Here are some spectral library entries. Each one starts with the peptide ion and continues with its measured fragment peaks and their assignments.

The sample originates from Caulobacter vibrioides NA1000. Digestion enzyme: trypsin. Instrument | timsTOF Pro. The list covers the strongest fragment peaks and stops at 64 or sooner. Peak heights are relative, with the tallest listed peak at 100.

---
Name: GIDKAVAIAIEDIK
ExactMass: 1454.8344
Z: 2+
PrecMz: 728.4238
mzs: [1455.840,872.512,485.272,971.573,688.388,1042.610,584.341,655.376,1285.731,1171.713,504.264,585.856,617.349,768.463,414.235,244.128,375.224,467.262,801.472,429.198,839.498,260.197,613.318,1438.825,598.356,542.283,711.395,726.414,457.282,1196.661,456.248,358.157,566.328,627.384,952.592,315.168,1458.862,297.153,634.866,315.159,556.309,356.237,740.472,769.447,669.409,691.404,719.428,440.281,581.320,954.571,410.246,670.392,770.461,1170.709,227.067,704.899,355.227,428.245,327.204,783.420,1311.748,907.549,396.223,740.447]
intensities: [100,33,30,27,27,22,19,15,14,14,13,13,12,11,10,9,9,8,8,8,7,7,6,5,5,4,4,4,4,4,4,4,3,3,3,3,3,3,3,3,3,3,2,2,2,2,2,2,2,2,2,2,2,2,2,2,2,2,2,2,2,2,2,2]
annotation: ["p","y8","b5","y9","y6","y10","b6","b7","y12",null,"y4","y11^2+","y5","b8","b4","internal DK","y3","b5-18","y7","internal AIED","b9","y2",null,null,null,null,null,null,null,"b12",null,null,"b6-18","a7","b10","internal DKA",null,null,"y12-17^2+",null,null,null,null,null,null,"y13-17^2+","p-18^2+",null,null,null,null,null,null,"y11",null,null,null,"y8-17^2+",null,null,null,null,"b4-18",null]
Posterior probability: 99%

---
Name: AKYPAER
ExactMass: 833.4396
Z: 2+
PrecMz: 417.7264
mzs: [472.251,635.315,564.256,455.226,289.162,515.256,628.343,547.228,617.297,677.339,699.382,320.163,246.124,498.228,375.201,304.176,363.199,298.139,358.170,228.118,520.225,530.201,364.207,528.262,836.441,540.252,529.226,275.157,272.069,401.174,300.145,472.235,475.254,347.194,384.183,546.238,546.253,763.408,345.190,438.211,340.159,679.397,334.917,377.180,398.876,269.124,309.166,367.159,426.242,619.284,332.160,322.187,247.144,313.149,510.743,275.140,317.579,335.215,391.143,564.237,359.847,461.211,413.699,486.213]
intensities: [100,72,45,23,22,21,19,19,17,15,14,14,12,12,11,9,8,7,7,6,6,6,6,5,5,5,4,4,4,4,4,4,4,4,4,3,3,3,3,3,3,3,3,2,2,2,2,2,2,2,2,2,2,2,2,2,2,2,2,2,2,2,2,2]
annotation: ["y4","y5",null,"y4-17",null,null,null,null,"y5-18",null,null,null,null,null,"y3",null,"b3","internal PAE","y3-17","y4-17^2+",null,null,null,null,null,null,null,null,null,null,null,null,null,null,null,null,null,"y6","b3-18",null,null,null,null,null,null,null,null,null,null,null,"internal YPA",null,null,null,null,null,null,null,null,null,null,null,null,null]
Posterior probability: 95%